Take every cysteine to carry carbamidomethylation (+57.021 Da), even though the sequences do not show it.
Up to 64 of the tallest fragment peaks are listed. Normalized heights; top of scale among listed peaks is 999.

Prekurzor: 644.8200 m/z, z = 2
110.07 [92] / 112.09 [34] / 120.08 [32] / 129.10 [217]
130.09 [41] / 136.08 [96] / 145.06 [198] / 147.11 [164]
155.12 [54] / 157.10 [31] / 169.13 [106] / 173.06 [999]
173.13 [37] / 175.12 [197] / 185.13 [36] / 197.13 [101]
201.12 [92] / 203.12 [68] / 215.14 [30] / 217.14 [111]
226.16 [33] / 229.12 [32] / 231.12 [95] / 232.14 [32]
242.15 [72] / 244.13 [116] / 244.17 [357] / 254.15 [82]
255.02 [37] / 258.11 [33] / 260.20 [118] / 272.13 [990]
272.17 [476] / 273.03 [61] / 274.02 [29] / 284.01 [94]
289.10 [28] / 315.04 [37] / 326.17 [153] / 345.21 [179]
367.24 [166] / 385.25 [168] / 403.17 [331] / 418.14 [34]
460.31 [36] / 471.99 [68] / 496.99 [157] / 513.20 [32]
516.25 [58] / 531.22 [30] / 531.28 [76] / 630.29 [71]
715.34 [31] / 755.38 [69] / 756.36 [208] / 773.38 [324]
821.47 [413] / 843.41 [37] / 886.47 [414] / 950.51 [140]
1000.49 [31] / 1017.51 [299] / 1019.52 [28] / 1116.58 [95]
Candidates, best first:
* (carb)-EVMLQNGETPK | 90%
Bonds covered: 7 of 10
Taxon: Homo sapiens
Precursor neutral mass: 1287.625 Da
Fragment assignments:
m/z 129.10: y1-18
m/z 130.09: y1-17
m/z 145.06: a1
m/z 147.11: y1
m/z 173.06: b1
m/z 203.12: internal-VM-28
m/z 226.16: y2-18
m/z 231.12: internal-VM
m/z 242.15: internal-LQ
m/z 244.13: a2
m/z 244.17: y2
m/z 272.13: b2
m/z 345.21: y3
m/z 403.17: b3
m/z 516.25: b4
m/z 756.36: y7-17
m/z 773.38: y7
m/z 886.47: y8
m/z 1017.51: y9
m/z 1116.58: y10

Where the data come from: The sample was taken from Homo sapiens. Recorded for this sample: strain: HEK293T; material: cells; method: Q Exactive, data-dependent MS/MS. Protease: trypsin. The fragmentation method was HCD.